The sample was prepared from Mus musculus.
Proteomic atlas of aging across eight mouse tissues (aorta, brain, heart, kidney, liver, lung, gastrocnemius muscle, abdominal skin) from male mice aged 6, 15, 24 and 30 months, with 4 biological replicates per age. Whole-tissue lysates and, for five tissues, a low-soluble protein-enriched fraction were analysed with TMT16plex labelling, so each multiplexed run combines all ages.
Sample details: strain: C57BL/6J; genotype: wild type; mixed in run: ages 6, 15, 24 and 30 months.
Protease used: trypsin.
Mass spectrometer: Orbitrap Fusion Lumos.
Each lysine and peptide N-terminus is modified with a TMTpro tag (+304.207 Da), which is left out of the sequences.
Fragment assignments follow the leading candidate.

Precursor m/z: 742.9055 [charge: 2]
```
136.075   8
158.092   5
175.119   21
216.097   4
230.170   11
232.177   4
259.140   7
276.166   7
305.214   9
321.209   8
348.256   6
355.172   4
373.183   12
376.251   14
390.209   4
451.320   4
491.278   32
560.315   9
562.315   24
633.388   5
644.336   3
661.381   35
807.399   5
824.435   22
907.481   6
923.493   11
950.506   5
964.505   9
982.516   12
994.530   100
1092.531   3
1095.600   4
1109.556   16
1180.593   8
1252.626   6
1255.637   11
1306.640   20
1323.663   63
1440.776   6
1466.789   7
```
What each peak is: 175.119: y1, 276.166: y2, 390.209: y3, 560.315: y5, 923.493: y8, 994.530: y9, 1109.556: y10, 376.251: b1, 491.278: b2, 562.315: b3, 661.381: b4, 982.516: b7, 1095.600: b8, 158.092: y1-17, 259.140: y2-17, 373.183: y3-17, 644.336: y6-17, 807.399: y7-17, 1092.531: y10-17, 907.481: b6-18, 964.505: b7-18, 348.256: a1, 633.388: a4, 216.097: internal NT, 136.075: Imm-Y, 305.214: cleaved tag
Interpretation: ADAVYTGLNTR, 99%
Elemental formula: C58[13C]7H106N16[15N]2O21 | Monoisotopic mass: 1483.7955 Da | Bond coverage: 9 of 10 | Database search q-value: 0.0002 | Source protein: High affinity immunoglobulin epsilon receptor subunit gamma (Fcer1g, P20491) | Protein positions: 61-71 | Observed mass: 1483.796 Da | Residues whose order the peaks leave open: Y5-T6